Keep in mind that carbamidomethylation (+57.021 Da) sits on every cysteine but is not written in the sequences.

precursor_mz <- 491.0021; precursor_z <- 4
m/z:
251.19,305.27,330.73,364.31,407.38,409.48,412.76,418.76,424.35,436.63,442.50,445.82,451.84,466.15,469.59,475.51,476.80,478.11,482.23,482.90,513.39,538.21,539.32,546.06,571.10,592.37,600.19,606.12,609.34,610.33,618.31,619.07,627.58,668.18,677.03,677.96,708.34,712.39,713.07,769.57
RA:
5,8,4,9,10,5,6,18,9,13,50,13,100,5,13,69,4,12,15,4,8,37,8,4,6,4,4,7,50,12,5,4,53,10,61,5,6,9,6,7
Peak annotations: 424.35 [y3 +YNK]; 538.21 [y4 +N]; 609.34 [y5 +A]; 305.27 [y5++]; 708.34 [y6 +V]; 251.19 [b2 +LH]; 546.06 [b9++]; 364.31 [b9+++]; 627.58 [b10++ +Y]; 418.76 [b10+++]; 677.03 [b11++ +V]; 451.84 [b11+++]; 712.39 [b12++ +A]; 475.51 [b12+++]; 769.57 [b13++ +N]; 592.37 [y5-NH3]; 513.39 [y9-H2O++ or b13+++]; 539.32 [y4 iso1]; 610.33 [y5 iso1]
Best match: LHHQKHHATYVANYNK
Estimated confidence: confident
PTMs: none; Calculated monoisotopic mass: 1959.9816 Da; Explained intensity: 70%; Protein match: Superoxide dismutase [Mn], mitochondrial (SODA, Q43008); Residues: 54-69; Organism: Oryza sativa; Precursor neutral mass: 1959.979 Da; Order not fixed by the main ion series: L1-H2, H3-T9, Y14-K16

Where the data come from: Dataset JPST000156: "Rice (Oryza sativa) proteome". The sample is from Oryza sativa. The peptides come from proteins digested with trypsin. The data come from LTQ Orbitrap. Low-resolution MS/MS; allow 0.5 m/z on fragment masses.